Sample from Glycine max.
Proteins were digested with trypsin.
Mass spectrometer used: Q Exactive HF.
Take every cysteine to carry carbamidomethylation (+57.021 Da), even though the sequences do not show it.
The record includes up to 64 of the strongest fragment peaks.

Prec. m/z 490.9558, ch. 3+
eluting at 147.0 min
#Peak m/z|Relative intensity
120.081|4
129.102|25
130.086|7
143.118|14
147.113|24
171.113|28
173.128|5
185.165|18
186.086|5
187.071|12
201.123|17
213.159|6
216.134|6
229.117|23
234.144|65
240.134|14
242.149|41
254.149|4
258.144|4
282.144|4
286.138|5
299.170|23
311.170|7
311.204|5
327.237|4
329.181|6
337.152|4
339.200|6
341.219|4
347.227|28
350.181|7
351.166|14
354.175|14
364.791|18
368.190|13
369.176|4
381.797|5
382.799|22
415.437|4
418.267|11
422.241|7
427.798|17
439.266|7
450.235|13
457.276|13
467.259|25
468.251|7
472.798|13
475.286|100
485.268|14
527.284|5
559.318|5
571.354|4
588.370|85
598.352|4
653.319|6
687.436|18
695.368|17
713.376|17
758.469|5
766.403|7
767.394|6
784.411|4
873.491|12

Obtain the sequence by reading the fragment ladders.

Charge 3+ and m/z 490.9558 put the neutral mass of the precursor at 1469.846 Da.

y ions, from the C-terminus, starting at water plus a proton (19.018):
y1 147.113: +128.095 = K
y2 234.144: +87.031 = S
y3 347.227: +113.083 = L/I
y4 418.267: +71.040 = A
y5 475.286: +57.019 = G
y6 588.370: +113.084 = L/I
y7 687.436: +99.066 = V
y8 758.469: +71.033 = A
y9 873.491: +115.022 = D
Last y -> MH+ (whole peptide): 597.36 = unidentified residues

b series, read from the N-terminus, starting from a proton (1.007):
b2 186.086: +185.079 = possibly A + N, or G + Q
b3 299.170: +113.084 = L/I
b 485.268: +186.098 = possibly W, or S + V
b 598.352: +113.084 = L/I
b 713.376: +115.024 = D
b 784.411: +71.035 = A

The steps fix <185.079>L<186.098>LDAVLGALSK, where a mass stands for residues that they leave open. Each L may be isoleucine.

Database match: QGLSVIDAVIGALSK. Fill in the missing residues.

- QG: calculated 185.080, observed 185.079
- SV: calculated 186.100, observed 186.098
The whole peptide comes to 1469.845 Da, against 1469.846 measured.

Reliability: confident
Peak assignments: y5 at 475.29, y6 at 588.37, y2 at 234.14, internal IGA at 242.15, internal GL at 171.11, y3 at 347.23, y1-H2O at 129.10, b5-H2O at 467.26, y1 at 147.11, internal ID at 229.12, b3 at 299.17, y7 at 687.44, internal VI-CO at 185.17, y4-NH3++ at 201.12, b7 at 713.38, b7-H2O at 695.37, internal GL-CO at 143.12, internal GLS-H2O at 240.13, b5 at 485.27, y5-H2O at 457.28, b4-H2O at 368.19, y9 at 873.49, internal DA at 187.07, y4 at 418.27, b8-H2O at 766.40, y1-NH3 at 130.09, b5-NH3 at 468.25, internal GALS at 329.18, y2-H2O at 216.13, internal VI at 213.16, b8-NH3 at 767.39, y8 at 758.47, b2 at 186.09, internal DAV at 286.14, b8 at 784.41, b3-NH3 at 282.14, b6 at 598.35, y6-NH3 at 571.35, internal GLS at 258.14, b4-NH3 at 369.18, internal AVIG at 341.22